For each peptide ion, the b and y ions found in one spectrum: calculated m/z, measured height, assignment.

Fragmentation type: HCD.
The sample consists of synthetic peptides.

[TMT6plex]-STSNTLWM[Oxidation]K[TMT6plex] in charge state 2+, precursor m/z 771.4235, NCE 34
317.202[55%] (b1);376.276[100%] (y1);418.250[33%] (b2);505.282[30%] (b3);523.311[24%] (y2);619.325[46%] (b4);
709.390[28%] (y3);720.373[77%] (b5);822.474[7%] (y4);833.457[91%] (b6);923.522[4%] (y5);1019.536[35%] (b7);
1037.565[3%] (y6);1124.597[3%] (y7);1166.571[3%] (b8);1225.645[4%] (y8)

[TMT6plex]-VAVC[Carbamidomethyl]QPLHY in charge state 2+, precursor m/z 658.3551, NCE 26
319.140[70%] (y2);329.239[6%] (b1);400.276[5%] (b2);432.224[2%] (y3);499.344[13%] (b3);529.277[20%] (y4);
567.818[87%] (b8 2+);659.375[17%] (b4);787.433[71%] (b5);817.366[3%] (y6);884.486[6%] (b6);916.435[2%] (y7);
987.472[7%] (y8);997.570[100%] (b7)

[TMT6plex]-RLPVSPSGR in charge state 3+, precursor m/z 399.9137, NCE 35
175.119[28%] (y1);193.639[56%] (b1 2+);208.616[32%] (y4 2+);232.140[6%] (y2);250.181[8%] (b2 2+);252.132[8%] (y5 2+);
298.708[12%] (b3 2+);319.172[23%] (y3);348.242[14%] (b4 2+);350.193[4%] (y7 2+);386.271[9%] (b1);391.758[41%] (b5 2+);
406.735[1%] (y8 2+);416.225[100%] (y4);440.284[4%] (b6 2+);483.800[25%] (b7 2+);503.257[96%] (y5);512.311[27%] (b8 2+);
602.326[14%] (y6);695.477[2%] (b4);699.378[25%] (y7);782.509[3%] (b5);812.462[5%] (y8)

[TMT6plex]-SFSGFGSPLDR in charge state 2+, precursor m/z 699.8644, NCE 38
175.119[100%] (y1);290.146[4%] (y2);317.202[27%] (b1);403.230[1%] (y3);464.271[12%] (b2);500.283[11%] (y4);
551.303[10%] (b3);587.315[3%] (y5);608.324[17%] (b4);644.336[6%] (y6);755.393[11%] (b5);791.405[3%] (y7);
812.414[17%] (b6);848.426[7%] (y8);899.446[27%] (b7);935.458[11%] (y9);1082.526[8%] (y10);1109.583[2%] (b9);
1224.610[11%] (b10)

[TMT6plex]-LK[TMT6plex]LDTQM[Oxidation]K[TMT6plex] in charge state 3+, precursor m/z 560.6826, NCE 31
343.254[3%] (b1);350.760[5%] (b2 2+);376.276[5%] (y1);407.302[5%] (b3 2+);464.815[100%] (b4 2+);515.339[8%] (b5 2+);
523.311[3%] (y2);579.368[11%] (b6 2+);669.397[5%] (y7 2+);752.417[21%] (y4);928.623[3%] (b4)

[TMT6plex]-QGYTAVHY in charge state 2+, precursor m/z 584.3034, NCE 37
182.081[1%] (y1);319.140[33%] (y2);358.229[7%] (b1);415.250[6%] (b2);418.208[1%] (y3);493.766[1%] (b7 2+);
578.314[15%] (b3);679.361[47%] (b4);750.398[100%] (b5);849.467[44%] (b6)

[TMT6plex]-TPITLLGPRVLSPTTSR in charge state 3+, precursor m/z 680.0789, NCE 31
175.119[19%] (y1);262.151[2%] (y2);331.218[43%] (b1);363.199[2%] (y3);541.355[3%] (b3);557.322[2%] (y10 2+);
561.299[6%] (y5);585.833[3%] (y11 2+);589.877[8%] (b9 2+);639.411[2%] (b10 2+);642.402[12%] (b4);648.331[8%] (y6);
695.953[5%] (b11 2+);698.917[2%] (y13 2+);739.469[16%] (b12 2+);749.441[3%] (y14 2+);755.486[19%] (b5);761.415[11%] (y7);
805.983[2%] (y15 2+);838.519[14%] (b14 2+);854.509[100%] (y16 2+);860.484[8%] (y8);868.570[12%] (b6);889.043[13%] (b15 2+);
925.592[9%] (b7);932.559[18%] (b16 2+)

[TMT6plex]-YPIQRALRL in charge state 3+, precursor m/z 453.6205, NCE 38
132.102[1%] (y1);378.746[1%] (y6 2+);393.234[100%] (b1);401.287[4%] (y3);444.269[9%] (b5 2+);472.324[13%] (y4);
479.787[6%] (b6 2+);483.814[18%] (y8 2+);490.286[6%] (b2);536.329[9%] (b7 2+);603.370[21%] (b3);731.429[1%] (b4)

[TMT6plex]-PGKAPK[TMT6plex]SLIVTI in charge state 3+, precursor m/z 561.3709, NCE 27
132.102[8%] (y1);233.150[52%] (y2);256.673[8%] (b3 2+);292.192[21%] (b4 2+);332.218[8%] (y3);445.302[4%] (y4);
512.339[31%] (b3);519.347[23%] (b6 2+);550.368[4%] (y8 2+);562.863[8%] (b7 2+);583.377[25%] (b4);619.405[35%] (b8 2+);
675.947[65%] (b9 2+);725.482[100%] (b10 2+);776.005[19%] (b11 2+);1099.729[4%] (y8)

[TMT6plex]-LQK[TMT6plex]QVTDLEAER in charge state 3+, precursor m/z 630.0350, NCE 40
175.119[86%] (y1);304.162[5%] (y2);343.254[34%] (b1);375.199[43%] (y3);414.789[16%] (b3 2+);471.313[17%] (b2);
478.818[35%] (b4 2+);504.241[5%] (y4);528.352[17%] (b5 2+);578.876[6%] (b6 2+);617.325[73%] (y5);636.390[100%] (b7 2+);
692.932[11%] (b8 2+);709.396[7%] (y10 2+);732.352[8%] (y6);757.453[16%] (b9 2+);773.425[9%] (y11 2+);792.972[4%] (b10 2+);
833.400[15%] (y7);932.468[8%] (y8);1060.527[7%] (y9)

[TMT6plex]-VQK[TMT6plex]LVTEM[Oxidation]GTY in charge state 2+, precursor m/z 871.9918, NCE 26
182.081[3%] (y1);283.129[4%] (y2);329.239[19%] (b1);340.150[2%] (y3);457.297[10%] (b2);487.186[7%] (y4);
513.857[38%] (b5 2+);564.381[22%] (b6 2+);616.228[2%] (y5);628.903[78%] (b7 2+);702.420[50%] (b8 2+);717.276[7%] (y6);
730.931[39%] (b9 2+);781.455[100%] (b10 2+);814.555[12%] (b3);816.344[3%] (y7);927.639[20%] (b4);929.428[2%] (y8);
1026.708[38%] (b5);1127.755[15%] (b6);1256.798[16%] (b7);1286.686[4%] (y9);1403.833[2%] (b8);1414.745[11%] (y10)